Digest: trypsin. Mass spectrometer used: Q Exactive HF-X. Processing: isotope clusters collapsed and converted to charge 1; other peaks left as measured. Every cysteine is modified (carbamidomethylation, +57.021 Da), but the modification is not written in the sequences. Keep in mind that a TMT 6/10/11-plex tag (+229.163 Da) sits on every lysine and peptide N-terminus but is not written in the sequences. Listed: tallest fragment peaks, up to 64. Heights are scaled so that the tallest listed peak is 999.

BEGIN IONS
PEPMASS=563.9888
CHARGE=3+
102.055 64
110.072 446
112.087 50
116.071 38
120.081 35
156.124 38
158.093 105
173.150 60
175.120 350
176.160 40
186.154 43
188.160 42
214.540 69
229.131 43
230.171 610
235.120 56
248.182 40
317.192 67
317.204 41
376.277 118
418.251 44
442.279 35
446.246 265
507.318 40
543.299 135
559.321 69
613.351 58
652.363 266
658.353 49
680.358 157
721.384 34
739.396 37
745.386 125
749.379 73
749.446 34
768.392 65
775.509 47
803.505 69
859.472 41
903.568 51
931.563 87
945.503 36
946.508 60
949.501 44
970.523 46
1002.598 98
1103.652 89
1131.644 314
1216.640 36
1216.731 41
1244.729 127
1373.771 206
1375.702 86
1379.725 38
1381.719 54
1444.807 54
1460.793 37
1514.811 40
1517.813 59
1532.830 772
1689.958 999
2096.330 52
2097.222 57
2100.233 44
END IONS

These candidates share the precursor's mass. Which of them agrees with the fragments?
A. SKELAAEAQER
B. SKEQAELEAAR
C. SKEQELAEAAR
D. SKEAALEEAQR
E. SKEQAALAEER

Best fit: B
A count of matched b and y ions gives 4 for A, 11 for B, 8 for C, 5 for D and 6 for E.

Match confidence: very high
Ions assigned: 175.120 = y1 | 317.192 = y3 | 559.321 = y5 | 317.204 = b1 | 803.505 = b3 | 931.563 = b4 | 1002.598 = b5 | 1131.644 = b6 | 1244.729 = b7 | 1373.771 = b8 | 1444.807 = b9 | 158.093 = y1-NH3 | 229.131 = y2-NH3 | 775.509 = a3 | 903.568 = a4 | 1103.652 = a6 | 1216.731 = a7 | 1689.958 = parent | 102.055 = immonium E | 112.087 = immonium R-NH3 | 230.171 = cleaved tag